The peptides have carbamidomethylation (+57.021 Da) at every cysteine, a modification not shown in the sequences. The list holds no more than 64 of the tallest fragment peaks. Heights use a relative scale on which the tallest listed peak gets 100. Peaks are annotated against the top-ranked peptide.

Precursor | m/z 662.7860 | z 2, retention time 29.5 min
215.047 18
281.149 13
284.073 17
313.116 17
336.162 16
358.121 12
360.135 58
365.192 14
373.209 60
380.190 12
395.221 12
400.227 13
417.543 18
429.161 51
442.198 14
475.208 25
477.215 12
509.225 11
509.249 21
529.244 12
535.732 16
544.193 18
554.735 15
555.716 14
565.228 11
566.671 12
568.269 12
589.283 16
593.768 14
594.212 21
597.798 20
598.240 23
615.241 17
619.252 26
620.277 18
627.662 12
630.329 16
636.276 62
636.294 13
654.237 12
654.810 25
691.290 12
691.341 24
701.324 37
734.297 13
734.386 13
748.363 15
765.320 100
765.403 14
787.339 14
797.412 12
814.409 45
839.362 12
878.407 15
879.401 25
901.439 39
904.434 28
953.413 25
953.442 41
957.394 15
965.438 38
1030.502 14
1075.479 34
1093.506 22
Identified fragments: y6 (765.32), y5 (636.28), b3 (360.14), b4-H2O (429.16), y7-CH4SO (814.41), y8-CH4SO (901.44), y8 (965.44), y6-CH4SO (701.32), y9-H2O (1075.48), y5-NH3 (619.25), y9 (1093.51), y7 (878.41)
Top hit: ACQSIEQEM[+15.9949]GR
Assignment confidence: very strong
Modified residues: oxidation on M9 | Calculated monoisotopic mass: 1323.5547 Da | From protein: Folic acid synthesis protein fol1 (fol1, Q4LB35) | Residues: 367-377 | Taxon: Schizosaccharomyces pombe | Observed mass: 1323.557 Da

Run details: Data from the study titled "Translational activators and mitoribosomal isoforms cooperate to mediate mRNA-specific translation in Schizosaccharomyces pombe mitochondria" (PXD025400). Source organism: Schizosaccharomyces pombe 927. Proteins were subjected to digestion with trypsin. Recorded on timsTOF Pro.